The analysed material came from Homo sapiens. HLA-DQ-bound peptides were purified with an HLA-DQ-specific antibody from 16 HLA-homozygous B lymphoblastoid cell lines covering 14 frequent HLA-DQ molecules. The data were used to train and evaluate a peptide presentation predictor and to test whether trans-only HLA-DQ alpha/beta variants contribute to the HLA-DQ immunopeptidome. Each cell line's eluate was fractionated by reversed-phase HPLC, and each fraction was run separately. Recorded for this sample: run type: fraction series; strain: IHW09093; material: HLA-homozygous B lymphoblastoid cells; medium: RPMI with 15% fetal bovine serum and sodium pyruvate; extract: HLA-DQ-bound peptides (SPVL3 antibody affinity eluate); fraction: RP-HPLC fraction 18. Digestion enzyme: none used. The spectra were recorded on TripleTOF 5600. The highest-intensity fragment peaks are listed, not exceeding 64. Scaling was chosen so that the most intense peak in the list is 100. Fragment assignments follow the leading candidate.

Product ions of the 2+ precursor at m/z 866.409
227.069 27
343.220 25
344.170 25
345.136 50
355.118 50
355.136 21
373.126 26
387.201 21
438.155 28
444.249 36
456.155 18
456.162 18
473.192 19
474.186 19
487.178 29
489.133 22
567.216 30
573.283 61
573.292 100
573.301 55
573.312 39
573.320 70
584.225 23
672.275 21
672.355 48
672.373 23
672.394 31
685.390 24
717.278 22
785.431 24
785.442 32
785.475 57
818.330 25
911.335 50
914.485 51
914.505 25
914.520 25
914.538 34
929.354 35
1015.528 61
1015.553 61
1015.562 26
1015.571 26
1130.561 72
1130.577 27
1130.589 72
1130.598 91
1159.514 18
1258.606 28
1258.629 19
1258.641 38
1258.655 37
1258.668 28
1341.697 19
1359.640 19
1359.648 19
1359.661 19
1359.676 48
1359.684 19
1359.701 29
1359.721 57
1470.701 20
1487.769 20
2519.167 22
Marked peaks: 227.069 is b2-H2O | 343.220 is y3 | 345.136 is a3 | 355.118 is b3-H2O | 373.126 is b3 | 387.201 is ETR internal | 444.249 is y4 | 456.162 is b4-H2O | 474.186 is b4 | 573.301 is y5 | 584.225 is b5-H2O | 672.373 is y6 | 717.278 is b6 | 785.442 is y7 | 818.330 is b7 | 914.485 is y8 | 929.354 is b8-H2O | 1015.553 is y9 | 1130.561 is y10 | 1159.514 is b10 | 1258.629 is y11 | 1341.697 is y12-H2O | 1359.676 is y12 | 1470.701 is y13-NH3 | 1487.769 is y13
Interpretation: EDQTQDTELVETRPA
Estimated confidence: confident, 99%
Runners-up: none close
Molecular formula: C70H114N20O31 | Explained intensity: 36% | Cleavages seen: 11 of 14 | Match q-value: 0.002 | Neutral mass: 1730.803 Da | Residues whose order the peaks leave open: E1-D2, R13-A15